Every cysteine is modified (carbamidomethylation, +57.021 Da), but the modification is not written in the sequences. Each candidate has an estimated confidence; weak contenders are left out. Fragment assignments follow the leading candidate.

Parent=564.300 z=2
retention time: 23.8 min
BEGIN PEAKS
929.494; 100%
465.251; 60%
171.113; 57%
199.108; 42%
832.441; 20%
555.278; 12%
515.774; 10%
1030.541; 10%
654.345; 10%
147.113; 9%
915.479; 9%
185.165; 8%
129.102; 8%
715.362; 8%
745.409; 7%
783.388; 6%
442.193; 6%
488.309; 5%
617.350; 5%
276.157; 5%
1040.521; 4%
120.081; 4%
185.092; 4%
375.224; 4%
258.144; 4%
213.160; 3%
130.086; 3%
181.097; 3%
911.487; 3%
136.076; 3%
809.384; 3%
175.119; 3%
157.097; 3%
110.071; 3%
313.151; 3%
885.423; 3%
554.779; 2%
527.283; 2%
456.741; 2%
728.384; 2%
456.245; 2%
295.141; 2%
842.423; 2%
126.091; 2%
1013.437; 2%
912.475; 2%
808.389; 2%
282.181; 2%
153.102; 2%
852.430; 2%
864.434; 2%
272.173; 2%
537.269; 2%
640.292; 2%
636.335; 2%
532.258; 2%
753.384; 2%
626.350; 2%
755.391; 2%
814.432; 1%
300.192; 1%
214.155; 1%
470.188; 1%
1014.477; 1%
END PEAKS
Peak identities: 129.102 y1-H2O; 130.086 y1-NH3; 147.113 y1; 157.097 int. PS-CO; 171.113 a2; 181.097 b2-H2O; 185.092 int. PS; 185.165 int. LV-CO; 199.108 b2; 213.160 int. LV; 258.144 y2-H2O; 276.157 y2; 295.141 int. PSQ-H2O; 313.151 int. PSQ; 375.224 y3; 442.193 int. PSQE; 456.245 y8-H2O++; 456.741 y8-NH3++; 465.251 y8++; 488.309 y4; 515.774 y9++; 555.278 int. PSQEL; 617.350 y5; 640.292 b6; 654.345 int. PSQELV; 728.384 y6-NH3; 745.409 y6; 753.384 b7; 814.432 y7-H2O; 832.441 y7; 911.487 y8-H2O; 912.475 y8-NH3; 929.494 y8; 1030.541 y9
Matches:
#1 PTPSQELVEK | secure
Modified residues: none
Calculated monoisotopic mass: 1126.5870 Da
Explained intensity: 84%
Bond coverage: 9 of 9
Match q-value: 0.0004
Peptide ends: one end was not made by the enzyme
Stretches of unproven order: none

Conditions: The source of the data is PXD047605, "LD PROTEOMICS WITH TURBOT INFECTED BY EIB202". Organism of origin: Scophthalmus maximus. The proteins had been digested by trypsin. Precursors were fragmented using HCD; instrument: Q Exactive HF.